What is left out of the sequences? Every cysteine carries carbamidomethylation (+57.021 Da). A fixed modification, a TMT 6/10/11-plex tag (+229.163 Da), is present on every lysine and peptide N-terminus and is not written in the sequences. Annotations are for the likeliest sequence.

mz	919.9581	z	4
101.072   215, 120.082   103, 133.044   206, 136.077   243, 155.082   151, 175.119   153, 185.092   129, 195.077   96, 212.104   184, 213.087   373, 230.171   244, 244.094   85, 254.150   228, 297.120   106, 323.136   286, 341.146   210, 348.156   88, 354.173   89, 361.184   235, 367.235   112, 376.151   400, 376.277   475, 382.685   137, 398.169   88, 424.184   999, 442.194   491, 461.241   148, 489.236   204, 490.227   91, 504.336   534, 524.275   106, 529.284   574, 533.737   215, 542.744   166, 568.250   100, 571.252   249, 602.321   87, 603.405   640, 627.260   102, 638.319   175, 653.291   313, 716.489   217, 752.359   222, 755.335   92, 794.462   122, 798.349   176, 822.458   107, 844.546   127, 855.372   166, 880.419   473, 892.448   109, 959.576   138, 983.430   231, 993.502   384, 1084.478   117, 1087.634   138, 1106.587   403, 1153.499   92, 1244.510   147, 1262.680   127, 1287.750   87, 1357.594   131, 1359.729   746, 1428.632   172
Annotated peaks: {"603.405": "y3+", "504.336": "y2+", "376.277": "y1+", "376.151": "PDY internal", "230.171": "intact tag", "136.077": "Imm-Y", "983.430": "b6+", "716.489": "y4+", "101.072": "Imm-Q", "133.044": "Imm-C(cam)", "489.236": "PDYI internal", "798.349": "b4+", "638.319": "b3+", "1428.632": "b10+", "855.372": "b5+", "1244.510": "b8+", "959.576": "y6+", "1087.634": "y7+", "1357.594": "b9+", "844.546": "y5+", "1084.478": "b7+", "524.275": "b2+", "602.321": "PDYIL internal", "1287.750": "y9+"}
Sequence: YMNCGQTCIAPDYILCEASLQDQIVQK
Probability correct: 0.99
Chemical formula: C152[13C]8H256N38[15N]2O50S4; Calculated monoisotopic mass: 3675.7811 Da; Mass error: +6.0 ppm; Share of listed intensity explained: 37%; Backbone bonds with an ion: 17 of 26; Source protein: Aldehyde dehydrogenase family 3 member A2 (Aldh3a2, A0A8I6AF13); Position in protein: 311-337; Neutral mass: 3675.803 Da

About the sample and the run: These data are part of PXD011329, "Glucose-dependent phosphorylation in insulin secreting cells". Organism: Rattus norvegicus. Sample conditions: strain: INS-1E; material: cell lysate; medium: Krebs-Ringer bicarbonate HEPES buffer; extract: TiO2 phosphopeptide-enriched; multiplexed conditions: high glucose 16.7 mM and low glucose 2.5 mM at 5, 30 and 60 min. Peptides were produced with trypsin as the protease. The measurements were made on LTQ Orbitrap Elite.